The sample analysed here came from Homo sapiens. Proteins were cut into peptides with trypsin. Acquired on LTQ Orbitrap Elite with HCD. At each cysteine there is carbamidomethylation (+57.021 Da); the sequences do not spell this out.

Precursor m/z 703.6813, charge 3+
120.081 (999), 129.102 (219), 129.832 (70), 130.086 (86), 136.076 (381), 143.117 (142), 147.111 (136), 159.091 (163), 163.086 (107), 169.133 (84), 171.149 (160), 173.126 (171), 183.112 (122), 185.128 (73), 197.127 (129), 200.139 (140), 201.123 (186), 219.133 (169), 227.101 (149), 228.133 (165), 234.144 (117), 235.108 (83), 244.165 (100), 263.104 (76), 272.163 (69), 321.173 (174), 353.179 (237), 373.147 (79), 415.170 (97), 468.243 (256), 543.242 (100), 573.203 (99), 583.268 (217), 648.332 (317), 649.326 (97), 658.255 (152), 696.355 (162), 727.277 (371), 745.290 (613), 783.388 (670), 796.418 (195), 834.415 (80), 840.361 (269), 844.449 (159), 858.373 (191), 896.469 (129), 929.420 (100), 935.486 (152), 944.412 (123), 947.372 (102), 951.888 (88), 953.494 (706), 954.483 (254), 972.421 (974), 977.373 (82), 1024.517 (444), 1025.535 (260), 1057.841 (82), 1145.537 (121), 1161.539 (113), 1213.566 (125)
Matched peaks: imm. F = 120.081; y1-H2O = 129.102; y1-NH3 = 130.086; y1 = 147.111; a1 = 163.086; internal-SL-CO = 173.126; internal-SL-H2O = 183.112; internal-IA = 185.128; internal-LN-CO = 200.139; internal-SL = 201.123; internal-LN = 228.133; y2 = 234.144; internal-FS = 235.108; internal-DF = 263.104; y3 = 321.173; b6^2+ = 373.147; a3 = 415.170; y4 = 468.243; y5 = 583.268; b5 = 658.255; y6 = 696.355; b6-H2O = 727.277; b6 = 745.290; y7 = 783.388; b7-H2O = 840.361; b7 = 858.373; y8 = 896.469; y9-H2O = 935.486; a8 = 944.412; y9 = 953.494; b8 = 972.421; y10 = 1024.517; b11 = 1213.566
Candidate sequences:
  (+43.01)-FDHTNSLNIAGLSLDFSSK | 70%